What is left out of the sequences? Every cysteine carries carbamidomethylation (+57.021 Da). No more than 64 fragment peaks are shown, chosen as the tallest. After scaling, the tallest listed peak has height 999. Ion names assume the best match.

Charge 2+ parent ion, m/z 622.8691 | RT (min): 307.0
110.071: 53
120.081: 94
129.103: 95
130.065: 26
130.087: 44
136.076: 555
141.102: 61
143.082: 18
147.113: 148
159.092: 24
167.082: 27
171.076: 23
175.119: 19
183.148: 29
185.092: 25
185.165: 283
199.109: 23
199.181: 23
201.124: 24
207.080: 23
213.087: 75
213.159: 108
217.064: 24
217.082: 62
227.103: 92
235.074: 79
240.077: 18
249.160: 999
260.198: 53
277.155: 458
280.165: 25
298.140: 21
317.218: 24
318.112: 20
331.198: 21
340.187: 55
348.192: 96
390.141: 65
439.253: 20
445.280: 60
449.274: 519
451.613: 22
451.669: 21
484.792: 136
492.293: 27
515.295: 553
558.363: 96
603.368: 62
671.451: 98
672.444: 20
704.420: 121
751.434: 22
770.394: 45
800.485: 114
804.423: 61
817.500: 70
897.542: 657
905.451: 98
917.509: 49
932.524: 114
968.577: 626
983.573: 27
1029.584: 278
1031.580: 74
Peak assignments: y1 at 147.113 | y2 at 260.198 | y3 at 317.218 | y4 at 445.280 | y5 at 558.363 | y6 at 671.451 | y7 at 800.485 | y8 at 897.542 | y8++ at 449.274 | y9 at 968.577 | y9++ at 484.792 | b2 at 277.155 | b3 at 348.192 | y1-H2O at 129.103 | y1-NH3 at 130.087 | a2 at 249.160 | PE-CO internal at 199.109 | PE internal at 227.103 | APE internal at 298.140 | PEI internal at 340.187 | immonium Y at 136.076
ID: YIAPEILQGLK
Probability: 99%
Mods: none; Calculated mass: 1243.7176 Da; Protein: Protein kinase C delta type (PRKCD, Q05655); Taxon: Homo sapiens; Residues the ladder does not order: Y1-I2

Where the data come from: The sample is from Homo sapiens. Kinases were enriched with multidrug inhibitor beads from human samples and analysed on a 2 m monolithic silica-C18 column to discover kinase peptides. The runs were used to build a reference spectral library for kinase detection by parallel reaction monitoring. The sample: extract: multidrug inhibitor bead kinase enrichment; method: 2 m monolithic silica-C18 column, Q Exactive. Precursors were fragmented using HCD.